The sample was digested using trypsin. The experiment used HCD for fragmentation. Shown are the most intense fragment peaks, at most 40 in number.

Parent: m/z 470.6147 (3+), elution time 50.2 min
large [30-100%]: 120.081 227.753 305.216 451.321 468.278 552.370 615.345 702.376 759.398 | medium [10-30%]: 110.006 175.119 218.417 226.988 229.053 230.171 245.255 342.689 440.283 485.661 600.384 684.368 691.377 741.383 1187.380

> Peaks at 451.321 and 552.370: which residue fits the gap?
The observed gap, 101.049, agrees with the residue mass of threonine (T), 101.048.

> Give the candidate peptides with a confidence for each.
[TMTpro]-YFSGVTK[TMTpro]
Reliability: almost certain
Close rivals: -

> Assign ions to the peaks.
120.081 imm(F) | 305.216 intact tag | 440.283 a1 | 451.321 y1 | 468.278 b1 | 552.370 y2 | 615.345 b2 | 684.368 b3-H2O | 702.376 b3 | 741.383 b4-H2O | 759.398 b4

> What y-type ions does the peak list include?
y1 and y2.

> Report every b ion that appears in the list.
b1, b2, b3 and b4.

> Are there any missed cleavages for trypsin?
None present.

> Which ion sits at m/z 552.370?
m/z 552.370 is identified as y2, representing the last 2 residues (TK), charge 1+.